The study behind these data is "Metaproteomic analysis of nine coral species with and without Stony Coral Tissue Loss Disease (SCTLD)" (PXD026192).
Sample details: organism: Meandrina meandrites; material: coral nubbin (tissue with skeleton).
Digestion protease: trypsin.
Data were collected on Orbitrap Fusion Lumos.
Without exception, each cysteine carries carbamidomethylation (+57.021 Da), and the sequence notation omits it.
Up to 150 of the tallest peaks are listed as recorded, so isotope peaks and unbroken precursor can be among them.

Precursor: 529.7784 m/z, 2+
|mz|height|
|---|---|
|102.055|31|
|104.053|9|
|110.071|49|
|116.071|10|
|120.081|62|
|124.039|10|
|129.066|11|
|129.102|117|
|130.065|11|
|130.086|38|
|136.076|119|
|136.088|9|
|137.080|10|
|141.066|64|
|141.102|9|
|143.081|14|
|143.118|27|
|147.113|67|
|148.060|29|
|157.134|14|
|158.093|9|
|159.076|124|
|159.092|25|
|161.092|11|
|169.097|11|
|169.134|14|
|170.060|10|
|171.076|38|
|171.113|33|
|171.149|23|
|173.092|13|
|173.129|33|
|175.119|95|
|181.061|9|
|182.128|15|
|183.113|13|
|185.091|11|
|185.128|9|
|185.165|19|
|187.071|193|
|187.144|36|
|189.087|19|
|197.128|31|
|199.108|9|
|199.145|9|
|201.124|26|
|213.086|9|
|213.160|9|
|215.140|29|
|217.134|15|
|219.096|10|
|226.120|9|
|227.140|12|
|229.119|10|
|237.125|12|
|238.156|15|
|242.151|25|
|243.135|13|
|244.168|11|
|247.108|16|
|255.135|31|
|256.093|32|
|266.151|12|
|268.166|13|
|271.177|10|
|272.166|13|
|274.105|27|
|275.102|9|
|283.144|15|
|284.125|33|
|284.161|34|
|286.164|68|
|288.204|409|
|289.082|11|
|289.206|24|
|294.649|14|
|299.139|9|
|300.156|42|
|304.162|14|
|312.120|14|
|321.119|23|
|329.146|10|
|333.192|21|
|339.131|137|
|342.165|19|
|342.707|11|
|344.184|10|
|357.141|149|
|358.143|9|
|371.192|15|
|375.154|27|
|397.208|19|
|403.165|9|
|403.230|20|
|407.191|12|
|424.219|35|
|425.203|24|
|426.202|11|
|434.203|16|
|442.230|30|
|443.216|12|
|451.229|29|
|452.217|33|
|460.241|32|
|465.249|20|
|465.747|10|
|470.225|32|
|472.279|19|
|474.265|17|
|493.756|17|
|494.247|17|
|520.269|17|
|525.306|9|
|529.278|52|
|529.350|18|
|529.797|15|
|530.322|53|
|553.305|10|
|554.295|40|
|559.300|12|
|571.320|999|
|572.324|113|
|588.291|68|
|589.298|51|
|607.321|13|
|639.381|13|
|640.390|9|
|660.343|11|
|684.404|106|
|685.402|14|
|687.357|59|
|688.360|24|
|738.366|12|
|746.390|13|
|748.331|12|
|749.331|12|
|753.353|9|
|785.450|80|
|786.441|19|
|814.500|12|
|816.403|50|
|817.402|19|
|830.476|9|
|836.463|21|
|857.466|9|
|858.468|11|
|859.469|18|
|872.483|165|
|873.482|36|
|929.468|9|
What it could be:
- GESTIPADLR | firm
Chemical formula: C44H75N13O17; Mass error: +1.8 ppm; Backbone bonds with an ion: 8 of 9; Residues the ladder does not order: G1-E2
Peak assignments: imm. E = 102.055, internal PA-CO = 141.102, y1-NH3 = 158.093, a2 = 159.076, internal ST-CO = 161.092, internal PA = 169.097, internal ST-H2O = 171.076, y1 = 175.119, b2 = 187.071, internal TI-CO = 187.144, internal ST = 189.087, internal TI-H2O = 197.128, internal DL-CO = 201.124, internal TI = 215.140, internal DL = 229.119, b3-H2O = 256.093, y2-NH3 = 271.177, b3 = 274.105, internal PAD = 284.125, y5 2+ = 286.164, y2 = 288.204, y2 isotope = 289.206, internal ADL = 300.156, y6 2+ = 342.707, b4-H2O = 357.141, b4-H2O isotope = 358.143, b4 = 375.154, internal IPAD = 397.208, y3 = 403.230, b5-H2O = 470.225, y4 = 474.265, y5-H2O = 553.305, y5-NH3 = 554.295, y5 = 571.320, y5 isotope = 572.324, y6 = 684.404, y6 isotope = 685.402, y7 = 785.450, y8 = 872.483, y8 isotope = 873.482